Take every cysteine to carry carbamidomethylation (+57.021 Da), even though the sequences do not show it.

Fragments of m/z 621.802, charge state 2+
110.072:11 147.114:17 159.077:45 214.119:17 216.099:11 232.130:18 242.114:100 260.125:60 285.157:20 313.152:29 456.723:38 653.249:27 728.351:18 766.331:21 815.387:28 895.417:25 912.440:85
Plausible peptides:
#1 TGTAPSCGNHIK (prob. 99%)
PTMs: only the fixed ones; Molecular formula: C50H83N17O18S; Intensity explained: 88%; Backbone bonds with an ion: 6 of 11
Peak annotations: 110.07 imm H, 147.11 y1, 159.08 b2, 232.13 a3, 242.11 b3-H2O, 260.13 b3, 313.15 b4-H2O, 456.72 y8^2, 653.25 int(PSCGNH), 728.35 y6, 815.39 y7, 895.42 y8-NH3, 912.44 y8

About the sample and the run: Sample organism: Equus caballus. For digestion, trypsin was used. Which instrument? Q Exactive.